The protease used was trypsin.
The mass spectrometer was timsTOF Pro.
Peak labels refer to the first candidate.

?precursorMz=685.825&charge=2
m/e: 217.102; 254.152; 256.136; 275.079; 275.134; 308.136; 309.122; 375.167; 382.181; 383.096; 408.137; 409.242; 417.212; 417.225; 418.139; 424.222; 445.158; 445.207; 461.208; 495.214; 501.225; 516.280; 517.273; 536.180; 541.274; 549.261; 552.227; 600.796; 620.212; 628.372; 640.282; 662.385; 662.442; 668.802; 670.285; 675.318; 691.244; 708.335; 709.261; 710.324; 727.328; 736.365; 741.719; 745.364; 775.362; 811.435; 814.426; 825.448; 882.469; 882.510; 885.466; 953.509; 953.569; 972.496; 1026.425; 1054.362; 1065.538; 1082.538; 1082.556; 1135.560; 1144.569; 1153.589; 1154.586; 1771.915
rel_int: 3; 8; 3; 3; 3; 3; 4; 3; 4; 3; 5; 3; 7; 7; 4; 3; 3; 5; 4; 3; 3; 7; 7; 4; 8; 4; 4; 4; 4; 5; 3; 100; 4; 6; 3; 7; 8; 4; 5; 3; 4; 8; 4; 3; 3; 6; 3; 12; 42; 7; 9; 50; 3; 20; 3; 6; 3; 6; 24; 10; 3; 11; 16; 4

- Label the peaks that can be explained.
  409.242 [y_3 +YVK], 662.385 [y_6 +PGV], 825.448 [y_7 +Y], 882.469 [y_8 +G], 953.509 [y_9 +A], 1082.556 [y_10 +E], 1153.589 [y_11 +A], 418.139 [b_4], 709.261 [b_7 +AGY], 1065.538 [y_10-NH3], 691.244 [b_7-H2O], 254.152 [internal PGV], 375.167 [internal GYPG], 417.212 [internal YPGV], 516.280 [internal PGVYV]

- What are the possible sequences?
  GC[+57.0215]AEAGYPGVYVK
Estimated probability: 0.99

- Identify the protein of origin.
  trypsin (LOC106577462, A0A1S3N681, Salmo salar), residues 221 to 233 (shared; other genes: 1).

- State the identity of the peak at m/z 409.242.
  For m/z 409.242, the assignment is y_3: the last 3 residues (YVK), charge 1+.